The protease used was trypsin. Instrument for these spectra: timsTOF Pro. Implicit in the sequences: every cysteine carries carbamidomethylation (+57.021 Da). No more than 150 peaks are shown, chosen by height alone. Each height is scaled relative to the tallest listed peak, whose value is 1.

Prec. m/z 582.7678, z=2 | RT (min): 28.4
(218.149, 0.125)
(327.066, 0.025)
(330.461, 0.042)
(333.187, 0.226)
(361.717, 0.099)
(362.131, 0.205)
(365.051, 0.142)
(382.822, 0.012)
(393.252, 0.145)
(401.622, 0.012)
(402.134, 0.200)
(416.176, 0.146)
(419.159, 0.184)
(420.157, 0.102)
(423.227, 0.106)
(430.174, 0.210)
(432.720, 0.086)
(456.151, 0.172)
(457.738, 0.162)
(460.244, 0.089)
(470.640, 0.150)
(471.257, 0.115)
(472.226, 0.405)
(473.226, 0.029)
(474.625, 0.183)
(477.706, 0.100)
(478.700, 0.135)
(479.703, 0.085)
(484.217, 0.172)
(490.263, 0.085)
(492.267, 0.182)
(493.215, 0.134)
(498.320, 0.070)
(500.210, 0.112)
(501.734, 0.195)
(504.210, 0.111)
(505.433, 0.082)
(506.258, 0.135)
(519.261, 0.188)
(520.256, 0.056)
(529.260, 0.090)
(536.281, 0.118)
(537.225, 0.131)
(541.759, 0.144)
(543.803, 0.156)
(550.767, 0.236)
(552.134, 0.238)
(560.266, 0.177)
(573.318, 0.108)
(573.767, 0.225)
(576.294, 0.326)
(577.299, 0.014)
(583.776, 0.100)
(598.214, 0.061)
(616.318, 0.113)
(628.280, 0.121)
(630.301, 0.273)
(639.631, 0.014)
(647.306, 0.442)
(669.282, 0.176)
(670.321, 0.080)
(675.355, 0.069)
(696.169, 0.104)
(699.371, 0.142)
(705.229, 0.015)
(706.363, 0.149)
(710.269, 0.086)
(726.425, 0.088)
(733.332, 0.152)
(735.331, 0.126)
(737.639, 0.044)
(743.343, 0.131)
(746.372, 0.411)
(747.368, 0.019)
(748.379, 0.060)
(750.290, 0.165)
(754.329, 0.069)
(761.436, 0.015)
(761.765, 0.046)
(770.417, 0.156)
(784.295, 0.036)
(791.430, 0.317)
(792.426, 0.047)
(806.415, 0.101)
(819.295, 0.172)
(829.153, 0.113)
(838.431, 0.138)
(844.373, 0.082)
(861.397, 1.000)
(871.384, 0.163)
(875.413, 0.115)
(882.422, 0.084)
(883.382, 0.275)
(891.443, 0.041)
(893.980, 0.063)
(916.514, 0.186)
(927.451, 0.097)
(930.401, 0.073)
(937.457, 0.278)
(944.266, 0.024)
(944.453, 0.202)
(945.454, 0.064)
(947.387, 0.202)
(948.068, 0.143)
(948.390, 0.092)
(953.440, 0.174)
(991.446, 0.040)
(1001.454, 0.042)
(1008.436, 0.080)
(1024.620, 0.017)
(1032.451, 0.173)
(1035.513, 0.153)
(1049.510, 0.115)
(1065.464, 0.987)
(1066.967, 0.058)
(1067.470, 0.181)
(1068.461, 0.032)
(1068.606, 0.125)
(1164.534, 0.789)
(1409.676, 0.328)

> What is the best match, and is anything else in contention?
VGM[Oxidation]DVQWDAK
Conf.: confident, 99%
Next best: -

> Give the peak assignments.
y7 861.397, y9 1065.464, prec 1164.534, y5 647.306, y6 746.372, prec-CH4SO^2 550.767, prec-H2O^2 573.767, b8 947.387, y4 519.261, b4 419.159, y2 218.149, b6-H2O 628.280, b5-H2O 500.210, b8 iso1 948.390, y7-NH3 844.373, y8 1008.436

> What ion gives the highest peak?
What appears at m/z 861.397 is y7, namely the last 7 residues (DVQWDAK), charge 1+.

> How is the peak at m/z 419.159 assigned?
m/z 419.159 is due to b4, that is, the first 4 residues (VGMD), charge 1+.

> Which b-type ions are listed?
b4 and b8.